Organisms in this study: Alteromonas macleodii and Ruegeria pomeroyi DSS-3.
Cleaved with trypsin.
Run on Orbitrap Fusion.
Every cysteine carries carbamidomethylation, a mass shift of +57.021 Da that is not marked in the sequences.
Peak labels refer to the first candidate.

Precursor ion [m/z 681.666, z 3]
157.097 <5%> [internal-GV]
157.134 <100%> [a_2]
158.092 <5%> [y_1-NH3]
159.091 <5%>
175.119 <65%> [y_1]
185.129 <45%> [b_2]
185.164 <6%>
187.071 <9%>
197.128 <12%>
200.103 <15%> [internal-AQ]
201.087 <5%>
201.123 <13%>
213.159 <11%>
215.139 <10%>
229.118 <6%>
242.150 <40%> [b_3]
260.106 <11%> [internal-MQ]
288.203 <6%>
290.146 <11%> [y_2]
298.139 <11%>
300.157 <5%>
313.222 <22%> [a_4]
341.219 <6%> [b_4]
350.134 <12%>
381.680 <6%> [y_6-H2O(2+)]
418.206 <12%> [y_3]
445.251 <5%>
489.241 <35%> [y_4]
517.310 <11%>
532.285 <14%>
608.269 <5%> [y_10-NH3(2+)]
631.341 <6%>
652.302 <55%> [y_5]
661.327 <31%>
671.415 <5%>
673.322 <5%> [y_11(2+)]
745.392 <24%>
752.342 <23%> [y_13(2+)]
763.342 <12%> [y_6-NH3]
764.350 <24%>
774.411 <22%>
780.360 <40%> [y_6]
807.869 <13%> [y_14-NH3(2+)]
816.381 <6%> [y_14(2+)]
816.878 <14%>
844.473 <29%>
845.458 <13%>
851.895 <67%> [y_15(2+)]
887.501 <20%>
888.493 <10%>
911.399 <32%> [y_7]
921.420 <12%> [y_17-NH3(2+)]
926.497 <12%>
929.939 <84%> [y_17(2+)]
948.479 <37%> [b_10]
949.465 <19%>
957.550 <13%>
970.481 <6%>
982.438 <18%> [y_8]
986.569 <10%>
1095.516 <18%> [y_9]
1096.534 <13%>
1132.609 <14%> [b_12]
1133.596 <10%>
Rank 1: AIGVAQSALDIAMQYAQDR and a sodium ion in place of a proton (+21.982 Da), position not fixed by the fragments - 90%
From protein: Isobutyryl-CoA dehydrogenase (SPO0693, Q5LVK7) | Organism: Ruegeria pomeroyi